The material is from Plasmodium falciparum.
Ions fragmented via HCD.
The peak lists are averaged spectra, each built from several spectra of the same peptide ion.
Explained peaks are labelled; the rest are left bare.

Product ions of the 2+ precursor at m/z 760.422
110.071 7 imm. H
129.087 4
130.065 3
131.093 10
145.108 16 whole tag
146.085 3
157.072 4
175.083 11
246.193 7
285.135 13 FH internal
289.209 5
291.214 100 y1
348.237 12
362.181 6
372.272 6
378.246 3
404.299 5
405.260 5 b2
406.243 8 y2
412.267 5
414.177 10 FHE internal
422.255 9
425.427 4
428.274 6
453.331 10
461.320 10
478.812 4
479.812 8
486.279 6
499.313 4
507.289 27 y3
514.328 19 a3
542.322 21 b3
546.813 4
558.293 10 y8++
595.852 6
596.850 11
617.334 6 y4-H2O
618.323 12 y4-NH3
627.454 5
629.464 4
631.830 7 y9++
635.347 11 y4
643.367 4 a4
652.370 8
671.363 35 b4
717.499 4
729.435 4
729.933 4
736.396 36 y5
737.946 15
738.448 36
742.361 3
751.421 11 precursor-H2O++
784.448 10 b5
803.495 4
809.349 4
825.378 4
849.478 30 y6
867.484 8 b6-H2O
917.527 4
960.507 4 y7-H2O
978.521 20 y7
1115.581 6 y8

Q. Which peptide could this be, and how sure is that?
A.
1. [+144.1021]-IFHELTQTDK[+144.1021] | almost certain, 99%

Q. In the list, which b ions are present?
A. b2, b3, b4 and b5.

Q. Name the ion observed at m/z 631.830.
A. Peak at m/z 631.830, assigned y9++: the last 9 residues (FHELTQTDK), charge 2+.

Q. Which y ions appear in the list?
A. y1, y2, y3, y4, y5, y6, y7, y8 and y9.